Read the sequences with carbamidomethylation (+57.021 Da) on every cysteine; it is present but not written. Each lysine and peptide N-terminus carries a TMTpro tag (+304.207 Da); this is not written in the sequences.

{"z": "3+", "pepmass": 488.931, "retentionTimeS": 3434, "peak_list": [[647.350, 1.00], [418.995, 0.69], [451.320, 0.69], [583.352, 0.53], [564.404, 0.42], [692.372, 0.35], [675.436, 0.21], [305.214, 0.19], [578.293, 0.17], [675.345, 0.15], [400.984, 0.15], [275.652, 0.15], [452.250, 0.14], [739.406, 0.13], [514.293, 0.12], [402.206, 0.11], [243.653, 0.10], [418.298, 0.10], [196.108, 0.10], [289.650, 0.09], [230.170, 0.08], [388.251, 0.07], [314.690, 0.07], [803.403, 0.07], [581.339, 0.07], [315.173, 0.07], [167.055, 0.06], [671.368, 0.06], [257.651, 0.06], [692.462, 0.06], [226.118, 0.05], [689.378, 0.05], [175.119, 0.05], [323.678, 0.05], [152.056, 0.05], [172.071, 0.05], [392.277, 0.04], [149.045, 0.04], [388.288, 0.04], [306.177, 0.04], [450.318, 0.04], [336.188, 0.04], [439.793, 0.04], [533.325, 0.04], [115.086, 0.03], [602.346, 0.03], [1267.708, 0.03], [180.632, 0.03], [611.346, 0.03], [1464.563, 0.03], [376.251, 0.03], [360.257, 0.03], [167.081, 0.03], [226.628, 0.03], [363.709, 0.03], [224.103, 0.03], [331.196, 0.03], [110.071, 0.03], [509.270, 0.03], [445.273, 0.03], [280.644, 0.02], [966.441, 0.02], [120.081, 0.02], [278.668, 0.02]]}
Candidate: M(ox)GS(ph)PQLK
Estimated confidence: 0.99
Close rivals: none found
Modifications: oxidation on M1 and phosphorylation on S3
Formula: C48[13C]14H108N11[15N]4O20PS
Calculated mass: 1463.7704 Da
Matched intensity: 29%
Cleavages seen: 5 of 6
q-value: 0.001
From protein: Centrosomal protein of 68 kDa (Cep68, Q8C0D9)
Protein positions: 417-423
Protein's organism: Mus musculus
Measured neutral mass: 1463.771 Da
Order taken from the database: S3-P4
Fragment assignments:
305.214,whole tag
445.273,b2-CH4SO
451.320,y1
452.250,b1
509.270,b2
564.404,y2
578.293,b3-H3PO4
675.345,b4-H3PO4
675.436,y3-NH3
692.462,y3
803.403,b5-H3PO4

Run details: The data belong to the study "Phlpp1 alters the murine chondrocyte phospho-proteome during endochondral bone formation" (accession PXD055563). organism=Mus musculus. The sample: material: chondrocytes; extract: phosphopeptide enriched (Fe-NTA); fraction: 03. The digest was prepared with trypsin. Data acquired on Orbitrap Fusion Lumos.